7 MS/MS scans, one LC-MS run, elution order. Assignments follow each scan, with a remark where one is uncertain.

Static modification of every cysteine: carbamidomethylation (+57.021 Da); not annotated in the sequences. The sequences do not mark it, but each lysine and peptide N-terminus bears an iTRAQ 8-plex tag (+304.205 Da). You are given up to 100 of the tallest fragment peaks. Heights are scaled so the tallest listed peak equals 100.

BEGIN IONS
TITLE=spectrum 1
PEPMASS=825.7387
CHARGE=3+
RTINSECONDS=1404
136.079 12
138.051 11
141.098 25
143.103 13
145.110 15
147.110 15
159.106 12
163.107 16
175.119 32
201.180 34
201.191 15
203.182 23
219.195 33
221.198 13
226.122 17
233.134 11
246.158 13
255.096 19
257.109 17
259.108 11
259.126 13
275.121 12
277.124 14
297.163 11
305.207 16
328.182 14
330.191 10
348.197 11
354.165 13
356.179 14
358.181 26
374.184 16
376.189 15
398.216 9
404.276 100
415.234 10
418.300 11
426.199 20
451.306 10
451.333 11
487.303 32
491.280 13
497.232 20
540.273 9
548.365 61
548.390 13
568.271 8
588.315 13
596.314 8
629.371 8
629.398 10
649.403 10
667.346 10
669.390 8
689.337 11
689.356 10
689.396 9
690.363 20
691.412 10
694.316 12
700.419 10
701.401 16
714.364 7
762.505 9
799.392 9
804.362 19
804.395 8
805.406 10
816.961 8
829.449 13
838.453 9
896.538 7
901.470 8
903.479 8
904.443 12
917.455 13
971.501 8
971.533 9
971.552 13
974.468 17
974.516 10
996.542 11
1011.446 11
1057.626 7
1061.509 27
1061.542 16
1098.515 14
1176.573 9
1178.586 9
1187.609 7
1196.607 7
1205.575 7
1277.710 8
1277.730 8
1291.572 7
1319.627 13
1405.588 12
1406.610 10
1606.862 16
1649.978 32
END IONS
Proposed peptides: {"VPQAEAAVNDDSGIDSDLQAR": "99%"}
Cleavages seen: 12 of 20
Taxon: Arachis hypogaea
Observed mass: 2474.194 Da
Residues whose order the peaks leave open: P2-Q3, E5-A7, V8-N9, S12-G13, S16-D17, L18-Q19
Peaks accounted for: {"b1": 404.276, "y4": 487.303, "y1": 175.119, "y10": 1061.509, "y8": 917.455, "y2": 246.158, "b7": 971.552, "y13-H2O 2+": 694.316, "b4": 700.419, "y6": 689.356, "b3": 629.398, "y7": 804.395, "y12": 1291.572}

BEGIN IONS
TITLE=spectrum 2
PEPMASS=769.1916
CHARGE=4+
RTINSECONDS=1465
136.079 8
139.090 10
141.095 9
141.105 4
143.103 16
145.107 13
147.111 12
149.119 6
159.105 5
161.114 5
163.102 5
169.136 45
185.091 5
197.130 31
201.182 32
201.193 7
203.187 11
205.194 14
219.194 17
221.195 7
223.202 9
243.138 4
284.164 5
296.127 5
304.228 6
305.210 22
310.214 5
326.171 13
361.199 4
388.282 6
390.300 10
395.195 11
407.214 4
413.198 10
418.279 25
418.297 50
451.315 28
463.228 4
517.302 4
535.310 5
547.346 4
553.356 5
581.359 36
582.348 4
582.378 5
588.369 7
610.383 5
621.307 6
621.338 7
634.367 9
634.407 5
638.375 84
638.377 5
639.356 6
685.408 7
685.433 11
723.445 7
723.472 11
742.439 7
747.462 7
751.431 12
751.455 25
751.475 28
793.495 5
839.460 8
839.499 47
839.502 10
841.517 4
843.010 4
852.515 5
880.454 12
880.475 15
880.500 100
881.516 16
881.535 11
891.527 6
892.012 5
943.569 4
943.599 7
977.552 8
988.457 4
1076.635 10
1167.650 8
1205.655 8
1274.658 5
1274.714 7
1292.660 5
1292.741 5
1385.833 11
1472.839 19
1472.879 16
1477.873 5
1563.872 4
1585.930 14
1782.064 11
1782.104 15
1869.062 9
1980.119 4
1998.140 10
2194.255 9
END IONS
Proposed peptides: {"LYGIEPVESPVLSGGKPGPHK": "99%"}
Cleavages seen: 18 of 20
Taxon: Arachis hypogaea
Observed mass: 3072.737 Da
Residues whose order the peaks leave open: G14-K16
Peaks accounted for: {"b5": 880.500, "b1": 418.297, "b2": 581.359, "y1": 451.315, "b4": 751.475, "cleaved tag": 305.210, "y9": 1472.879, "y12": 1782.104, "y10": 1585.930, "int. EPV": 326.171, "y3": 685.433, "y8": 1385.833, "b7": 1076.635, "int. PVES": 413.198, "y5": 839.502, "y14": 1998.140, "a1": 390.300, "y16": 2194.255, "b8": 1205.655, "b6": 977.552, "Imm-Y": 136.079, "y4": 742.439, "b9-H2O": 1274.714, "y2": 588.369, "y12 2+": 891.527, "a2": 553.356, "y10 2+": 793.495, "b3": 638.377, "a3": 610.383, "int. GGK": 547.346, "y11 2+": 843.010, "y14-H2O": 1980.119}

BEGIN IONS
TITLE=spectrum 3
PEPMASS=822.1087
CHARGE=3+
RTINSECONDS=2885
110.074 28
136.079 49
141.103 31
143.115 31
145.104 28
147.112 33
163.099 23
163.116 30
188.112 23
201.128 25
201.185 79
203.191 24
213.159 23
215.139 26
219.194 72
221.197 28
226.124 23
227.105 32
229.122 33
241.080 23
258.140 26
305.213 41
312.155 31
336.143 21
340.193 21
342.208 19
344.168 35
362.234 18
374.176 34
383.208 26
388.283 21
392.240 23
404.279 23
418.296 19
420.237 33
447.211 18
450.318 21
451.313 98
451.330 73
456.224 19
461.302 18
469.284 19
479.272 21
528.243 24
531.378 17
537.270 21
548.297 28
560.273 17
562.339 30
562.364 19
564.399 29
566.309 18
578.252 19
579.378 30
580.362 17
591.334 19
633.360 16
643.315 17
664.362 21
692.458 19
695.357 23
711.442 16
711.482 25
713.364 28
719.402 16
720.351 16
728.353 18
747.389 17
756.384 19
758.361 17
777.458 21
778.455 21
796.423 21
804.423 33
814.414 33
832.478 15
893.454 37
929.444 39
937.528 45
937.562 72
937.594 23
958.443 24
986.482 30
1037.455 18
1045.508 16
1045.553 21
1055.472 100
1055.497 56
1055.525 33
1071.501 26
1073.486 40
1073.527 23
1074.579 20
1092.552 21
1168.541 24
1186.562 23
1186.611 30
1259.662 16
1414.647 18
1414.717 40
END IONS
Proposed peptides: {"SSSFTDGSLVEIPEFLK": "99%"}
Cleavages seen: 14 of 16
Observed mass: 2463.304 Da
Residues whose order the peaks leave open: V10-E11, P13-E14
Peaks accounted for: {"y1": 451.313, "y5": 937.562, "b8-H2O": 1055.497, "cleaved tag": 305.213, "b11": 1414.717, "b8": 1073.486, "b6": 929.444, "b5": 814.414, "b9": 1186.611, "b7": 986.482, "y2": 564.399, "b4": 713.364, "b3-H2O": 548.297, "y3": 711.482, "b1": 392.240, "b4-H2O": 695.357, "b5-H2O": 796.423, "b2": 479.272, "y5 2+": 469.284, "b3": 566.309, "a8": 1045.508}

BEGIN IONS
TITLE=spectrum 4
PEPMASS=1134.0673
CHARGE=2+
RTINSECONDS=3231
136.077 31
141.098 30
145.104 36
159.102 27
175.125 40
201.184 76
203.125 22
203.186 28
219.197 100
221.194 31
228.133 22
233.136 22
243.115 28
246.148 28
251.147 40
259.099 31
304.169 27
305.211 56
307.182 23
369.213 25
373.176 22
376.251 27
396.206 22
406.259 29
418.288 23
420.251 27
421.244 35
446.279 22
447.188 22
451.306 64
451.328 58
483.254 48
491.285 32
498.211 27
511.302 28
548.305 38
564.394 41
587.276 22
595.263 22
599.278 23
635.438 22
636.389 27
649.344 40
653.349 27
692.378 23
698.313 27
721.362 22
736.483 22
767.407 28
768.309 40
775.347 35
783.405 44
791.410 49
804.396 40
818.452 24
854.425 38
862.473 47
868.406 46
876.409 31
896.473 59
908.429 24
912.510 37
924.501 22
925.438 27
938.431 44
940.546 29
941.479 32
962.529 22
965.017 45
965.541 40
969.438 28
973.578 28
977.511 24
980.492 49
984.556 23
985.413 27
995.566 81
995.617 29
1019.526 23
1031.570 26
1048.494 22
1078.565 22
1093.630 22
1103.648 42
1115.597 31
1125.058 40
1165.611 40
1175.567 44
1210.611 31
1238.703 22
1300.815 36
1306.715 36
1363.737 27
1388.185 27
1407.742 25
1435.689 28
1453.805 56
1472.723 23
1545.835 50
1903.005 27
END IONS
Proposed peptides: {"TQDAAAWLEYFESK": "45%", "SSSSNSSTSPTWM(+15.99)KR": "5%"}
More than one sequence is compatible with the scan.
Observed mass: 2266.120 Da
Peaks accounted for, assuming the first: {"cleaved tag": 305.211, "b5": 791.410, "b6": 862.473, "b3": 649.344, "Imm-Y": 136.077, "b1": 406.259, "b10-H2O": 1435.689, "y5": 977.511}

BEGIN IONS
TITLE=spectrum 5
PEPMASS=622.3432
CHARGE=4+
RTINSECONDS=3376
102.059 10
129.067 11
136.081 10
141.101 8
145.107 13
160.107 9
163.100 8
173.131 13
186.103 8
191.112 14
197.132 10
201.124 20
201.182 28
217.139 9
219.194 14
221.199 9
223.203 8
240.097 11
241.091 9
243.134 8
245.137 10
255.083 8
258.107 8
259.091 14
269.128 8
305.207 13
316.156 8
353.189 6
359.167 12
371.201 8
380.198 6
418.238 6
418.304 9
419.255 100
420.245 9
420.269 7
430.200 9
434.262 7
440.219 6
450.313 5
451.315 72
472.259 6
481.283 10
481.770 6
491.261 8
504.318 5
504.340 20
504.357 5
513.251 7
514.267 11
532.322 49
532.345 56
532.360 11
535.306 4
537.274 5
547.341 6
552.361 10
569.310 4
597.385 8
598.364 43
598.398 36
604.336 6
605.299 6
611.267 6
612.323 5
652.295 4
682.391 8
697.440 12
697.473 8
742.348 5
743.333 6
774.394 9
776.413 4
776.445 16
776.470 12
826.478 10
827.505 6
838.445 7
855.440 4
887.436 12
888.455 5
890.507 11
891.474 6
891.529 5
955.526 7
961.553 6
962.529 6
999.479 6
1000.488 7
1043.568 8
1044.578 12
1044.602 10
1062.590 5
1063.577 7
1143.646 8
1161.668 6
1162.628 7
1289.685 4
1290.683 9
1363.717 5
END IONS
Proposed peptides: {"NLPFNATVEQLEEVFK": "99%"}
Cleavages seen: 11 of 15
Taxon: Arachis hypogaea
Observed mass: 2485.344 Da
Residues whose order the peaks leave open: P3-F4, Q10-L11, E12-V14
Peaks accounted for: {"b1": 419.255, "y1": 451.315, "b2": 532.345, "y2": 598.398, "a2": 504.340, "b4": 776.470, "b7-H2O": 1044.578, "b5": 890.507, "b9": 1290.683, "b8-H2O": 1143.646, "y5": 955.526, "b6": 961.553, "int. LPFN": 472.259, "b8": 1161.668, "b7": 1062.590}

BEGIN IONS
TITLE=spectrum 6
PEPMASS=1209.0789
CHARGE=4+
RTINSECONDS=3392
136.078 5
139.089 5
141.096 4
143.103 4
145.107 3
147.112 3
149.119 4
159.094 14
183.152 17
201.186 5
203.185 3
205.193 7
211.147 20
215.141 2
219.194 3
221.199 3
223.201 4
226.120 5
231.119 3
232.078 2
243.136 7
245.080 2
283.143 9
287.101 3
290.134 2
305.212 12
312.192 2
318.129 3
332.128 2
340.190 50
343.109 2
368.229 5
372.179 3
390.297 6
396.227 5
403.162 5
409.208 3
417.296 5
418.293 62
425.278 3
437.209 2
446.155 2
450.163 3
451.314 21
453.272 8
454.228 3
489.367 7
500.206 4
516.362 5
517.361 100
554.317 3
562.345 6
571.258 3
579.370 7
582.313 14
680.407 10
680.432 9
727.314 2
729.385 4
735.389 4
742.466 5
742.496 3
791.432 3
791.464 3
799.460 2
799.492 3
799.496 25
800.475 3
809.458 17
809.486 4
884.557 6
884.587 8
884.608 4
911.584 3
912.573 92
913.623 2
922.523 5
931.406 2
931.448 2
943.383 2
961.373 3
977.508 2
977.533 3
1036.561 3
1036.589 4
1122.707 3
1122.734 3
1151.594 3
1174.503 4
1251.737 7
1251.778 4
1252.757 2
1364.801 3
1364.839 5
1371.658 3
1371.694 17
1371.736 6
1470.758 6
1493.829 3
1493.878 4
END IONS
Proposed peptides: {"IVPQGIPLEIEFSDENPLECASSSEWMVYGDNIETQK": "90%"}
Cleavages seen: 16 of 36
Taxon: Arachis hypogaea
Observed mass: 4832.286 Da
Residues whose order the peaks leave open: P3-Q4, P7-L8, F12-M27, Y29-G30, N32-I33, E34-T35
Peaks accounted for: {"b2": 517.361, "b6": 912.573, "b1": 418.293, "b5": 799.496, "y1": 451.314, "y4": 809.458, "y9": 1371.694, "cleaved tag": 305.212, "b9": 1251.737, "a2": 489.367, "y2": 579.370, "y10": 1470.758, "a1": 390.297, "y2-NH3": 562.345, "b10": 1364.839, "y4-H2O 2+": 396.227, "b4": 742.466, "int. LEC": 403.162, "y6": 1036.589, "b11": 1493.878, "b8": 1122.707, "y7": 1151.594, "int. ENPL": 454.228}

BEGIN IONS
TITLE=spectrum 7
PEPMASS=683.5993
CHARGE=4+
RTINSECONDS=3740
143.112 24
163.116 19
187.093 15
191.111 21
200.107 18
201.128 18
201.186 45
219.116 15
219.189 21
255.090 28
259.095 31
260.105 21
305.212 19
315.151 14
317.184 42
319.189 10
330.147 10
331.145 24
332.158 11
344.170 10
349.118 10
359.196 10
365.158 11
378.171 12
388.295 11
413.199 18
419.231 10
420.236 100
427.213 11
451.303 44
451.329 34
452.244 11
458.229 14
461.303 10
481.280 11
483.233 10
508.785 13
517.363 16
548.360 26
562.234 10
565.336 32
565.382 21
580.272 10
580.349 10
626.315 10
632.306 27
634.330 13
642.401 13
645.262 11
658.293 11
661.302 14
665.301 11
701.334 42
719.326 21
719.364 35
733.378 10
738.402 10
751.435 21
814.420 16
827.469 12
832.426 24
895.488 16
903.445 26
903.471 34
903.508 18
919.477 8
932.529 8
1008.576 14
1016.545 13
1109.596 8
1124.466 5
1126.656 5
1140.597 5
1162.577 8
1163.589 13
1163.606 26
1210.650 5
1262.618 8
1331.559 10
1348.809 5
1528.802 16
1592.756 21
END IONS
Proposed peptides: {"DPDSIALM(+15.99)VMQAMLGSWNK": "90%", "DPDSIALMVM(+15.99)QAMLGSWNK": "5%"}
Positional isomers that this scan does not fully resolve.
Cleavages seen: 11 of 18
Observed mass: 2730.368 Da
Residues whose order the peaks leave open: P2-D3, S4-I5, V9-Q11, G15-S16, W17-K19
Peaks accounted for, assuming the first: {"b1": 420.236, "b4-H2O": 701.334, "b6": 903.471, "b3": 632.306, "b5": 832.426, "y3": 751.435, "b12": 1592.756, "cleaved tag": 305.212, "int. PDSI": 413.199, "b5-H2O": 814.420, "y5": 895.488, "y6": 1008.576, "b8": 1163.589, "b7": 1016.545, "y8": 1210.650}

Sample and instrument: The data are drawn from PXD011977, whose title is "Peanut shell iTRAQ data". The sample analysed here came from Arachis hypogaea. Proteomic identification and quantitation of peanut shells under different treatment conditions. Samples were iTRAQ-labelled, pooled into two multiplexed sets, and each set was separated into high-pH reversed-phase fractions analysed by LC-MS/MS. iTRAQ-labelled peptides pooled, fractionated by high-pH (pH 9.8) reversed-phase HPLC on a Prominence system, fractions analysed on a TripleTOF 5600. Sample conditions: run type: fraction series; material: shell; extract: high-pH reversed-phase peptide fraction; itraq channels: mixed treatment conditions. The digestion used trypsin. Analysis was carried out on TripleTOF 5600.